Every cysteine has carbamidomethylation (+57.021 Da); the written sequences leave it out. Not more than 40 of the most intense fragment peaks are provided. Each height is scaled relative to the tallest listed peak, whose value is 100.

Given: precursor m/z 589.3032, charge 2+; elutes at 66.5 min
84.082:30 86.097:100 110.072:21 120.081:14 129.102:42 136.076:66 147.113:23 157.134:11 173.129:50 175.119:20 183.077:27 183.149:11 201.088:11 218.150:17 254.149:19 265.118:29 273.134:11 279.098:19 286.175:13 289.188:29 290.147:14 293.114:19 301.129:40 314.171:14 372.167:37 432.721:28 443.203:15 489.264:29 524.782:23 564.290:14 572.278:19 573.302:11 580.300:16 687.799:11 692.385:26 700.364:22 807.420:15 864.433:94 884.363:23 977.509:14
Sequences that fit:
1. (ac)-SAIGDKNQFR: 99%
Modified residues: acetylation on the N-terminus
Calculated monoisotopic mass: 1176.5887 Da
Error: +2.6 ppm
Intensity explained: 46%
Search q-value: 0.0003
Protein match: Protein MAK11 (MAK11, P20484)
Measured neutral mass: 1176.592 Da
Residues whose order the peaks leave open: N7-F9
Annotation: y1 = 175.119; y4 = 564.290; y5 = 692.385; y6 = 807.420; y7 = 864.433; y7++ = 432.721; y8 = 977.509; y8++ = 489.264; y9++ = 524.782; b2 = 201.088; b3 = 314.171; b2-H2O = 183.077; a3 = 286.175; p-H2O++ = 580.300; imm(K-NH3) = 84.082; imm(L/I) = 86.097; imm(F) = 120.081

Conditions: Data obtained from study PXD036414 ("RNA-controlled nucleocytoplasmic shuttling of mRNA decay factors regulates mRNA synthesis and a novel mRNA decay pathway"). The sample analysed here came from Saccharomyces cerevisiae. Experimental condition: treatment: anti-FLAG pull-down (bait Xrn1-FLAG); extract: SDS-PAGE in-gel tryptic digest. Digestion: trypsin. The fragmentation method was HCD, and the measurements were made on Q Exactive.